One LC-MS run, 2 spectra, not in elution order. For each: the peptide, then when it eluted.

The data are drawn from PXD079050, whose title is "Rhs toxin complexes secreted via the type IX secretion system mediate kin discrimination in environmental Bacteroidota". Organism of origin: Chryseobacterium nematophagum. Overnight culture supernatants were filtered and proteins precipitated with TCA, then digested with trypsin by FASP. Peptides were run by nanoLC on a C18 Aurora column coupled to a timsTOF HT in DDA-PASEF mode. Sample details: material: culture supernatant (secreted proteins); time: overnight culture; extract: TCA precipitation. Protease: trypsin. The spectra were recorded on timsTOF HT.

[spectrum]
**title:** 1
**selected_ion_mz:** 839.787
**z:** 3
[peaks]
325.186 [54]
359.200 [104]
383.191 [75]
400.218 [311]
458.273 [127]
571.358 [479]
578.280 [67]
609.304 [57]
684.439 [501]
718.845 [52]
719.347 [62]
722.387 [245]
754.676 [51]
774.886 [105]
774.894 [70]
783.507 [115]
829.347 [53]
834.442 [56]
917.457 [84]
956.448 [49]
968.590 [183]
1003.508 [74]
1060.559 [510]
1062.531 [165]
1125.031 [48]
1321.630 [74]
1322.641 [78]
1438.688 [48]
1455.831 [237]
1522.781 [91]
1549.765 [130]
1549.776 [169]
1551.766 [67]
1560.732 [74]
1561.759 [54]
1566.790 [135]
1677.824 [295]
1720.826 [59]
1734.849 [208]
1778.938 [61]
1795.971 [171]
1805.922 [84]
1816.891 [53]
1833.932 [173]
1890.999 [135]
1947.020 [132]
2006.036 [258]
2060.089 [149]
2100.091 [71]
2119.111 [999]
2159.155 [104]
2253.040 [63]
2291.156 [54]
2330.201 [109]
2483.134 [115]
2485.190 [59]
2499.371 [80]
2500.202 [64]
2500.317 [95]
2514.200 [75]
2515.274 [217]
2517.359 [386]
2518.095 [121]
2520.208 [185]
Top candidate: FKAFDLPN[+0.9840]GAPYNLQGVIIVPSR (90%)
Marked peaks: 359.200 -> y3, 458.273 -> y4, 571.358 -> y5, 684.439 -> y6, 783.507 -> y7, 968.590 -> y9, 1455.831 -> y13, 1795.971 -> y17, 609.304 -> b5, 722.387 -> b6, 1062.531 -> b10, 1322.641 -> b12, 718.845 -> b13^2+, 1549.765 -> b14, 1677.824 -> b15, 1734.849 -> b16, 1833.932 -> b17, 917.457 -> b17^2+, 1947.020 -> b18, 2060.089 -> b19, 2159.155 -> b20, 1778.938 -> y17-NH3, 1816.891 -> b17-NH3, 1805.922 -> a17, 2517.359 -> prec, 383.191 -> internal LPN[+0.9840]G, 719.347 -> b13^2+ M+1
Eluted at 56.2 min

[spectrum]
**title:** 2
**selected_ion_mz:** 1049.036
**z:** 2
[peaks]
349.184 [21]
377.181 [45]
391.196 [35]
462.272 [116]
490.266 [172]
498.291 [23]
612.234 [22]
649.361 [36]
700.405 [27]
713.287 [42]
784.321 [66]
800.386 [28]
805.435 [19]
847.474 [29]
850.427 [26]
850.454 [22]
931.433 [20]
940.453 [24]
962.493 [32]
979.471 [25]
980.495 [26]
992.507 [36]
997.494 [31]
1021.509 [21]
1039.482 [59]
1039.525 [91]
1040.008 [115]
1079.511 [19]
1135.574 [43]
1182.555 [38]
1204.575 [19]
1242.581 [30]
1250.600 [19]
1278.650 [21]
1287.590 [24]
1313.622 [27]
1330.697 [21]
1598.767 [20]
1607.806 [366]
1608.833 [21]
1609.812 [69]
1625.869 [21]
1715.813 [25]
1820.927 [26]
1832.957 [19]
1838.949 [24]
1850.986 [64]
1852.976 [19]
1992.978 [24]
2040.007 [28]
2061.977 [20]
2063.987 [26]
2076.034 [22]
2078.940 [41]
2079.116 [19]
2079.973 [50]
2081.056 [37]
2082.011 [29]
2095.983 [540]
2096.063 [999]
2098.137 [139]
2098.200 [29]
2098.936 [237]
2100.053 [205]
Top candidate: IYGGVPIFDGVQ[+0.9840]SNYTIPR (90%) / IYGGVPIFDGVQSN[+0.9840]YTIPR (10%)
Same sequence; the site is what is uncertain.
Marked peaks (best match): 649.361 -> y5, 850.454 -> y7, 979.471 -> y8, 1135.574 -> y10, 1250.600 -> y11, 1607.806 -> y14, 1820.927 -> y17, 992.507 -> y18^2+, 391.196 -> b4, 490.266 -> b5, 700.405 -> b7, 847.474 -> b8, 962.493 -> b9, 462.272 -> a5
Eluted at 53.3 min